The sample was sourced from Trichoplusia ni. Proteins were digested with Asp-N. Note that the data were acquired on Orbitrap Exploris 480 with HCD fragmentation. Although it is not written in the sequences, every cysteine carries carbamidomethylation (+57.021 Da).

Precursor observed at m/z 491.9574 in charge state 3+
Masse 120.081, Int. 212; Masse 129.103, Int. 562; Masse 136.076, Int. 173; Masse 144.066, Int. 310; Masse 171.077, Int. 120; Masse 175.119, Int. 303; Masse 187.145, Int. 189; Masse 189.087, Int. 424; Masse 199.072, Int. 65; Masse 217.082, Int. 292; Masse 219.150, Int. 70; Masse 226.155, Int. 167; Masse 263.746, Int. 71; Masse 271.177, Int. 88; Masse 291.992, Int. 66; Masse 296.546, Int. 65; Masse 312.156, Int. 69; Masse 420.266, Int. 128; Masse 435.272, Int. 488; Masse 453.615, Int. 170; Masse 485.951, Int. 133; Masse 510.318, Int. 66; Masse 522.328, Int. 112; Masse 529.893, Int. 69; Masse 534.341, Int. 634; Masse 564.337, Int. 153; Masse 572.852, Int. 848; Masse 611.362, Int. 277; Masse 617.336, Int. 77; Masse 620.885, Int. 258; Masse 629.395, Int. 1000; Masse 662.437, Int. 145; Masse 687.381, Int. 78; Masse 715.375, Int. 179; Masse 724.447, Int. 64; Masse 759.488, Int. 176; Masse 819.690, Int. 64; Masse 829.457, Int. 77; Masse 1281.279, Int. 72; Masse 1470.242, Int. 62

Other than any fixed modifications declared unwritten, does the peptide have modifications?
None to report.

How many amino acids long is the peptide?
A total of 12 residues.

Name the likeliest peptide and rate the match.
DTLTRQPKVFLR
P(correct): 0.99

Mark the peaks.
629.395 = y(10)++, 572.852 = y(9)++, 534.341 = y(4)+, 435.272 = y(3)+, 189.087 = a(2)+, 175.119 = y(1)+, 217.082 = b(2)+, 620.885 = y(10)-NH3++, 120.081 = immonium F, 715.375 = b(6)+, 759.488 = y(6)+, 453.615 = y(11)+++, 226.155 = int(PK), 564.337 = y(9)-NH3++, 662.437 = y(5)+, 485.951 = precursor-H2O+++, 522.328 = y(8)++, 271.177 = y(2)-NH3+, 687.381 = a(6)+, 312.156 = b(3)-H2O+, 510.318 = int(RQPK), 199.072 = b(2)-H2O+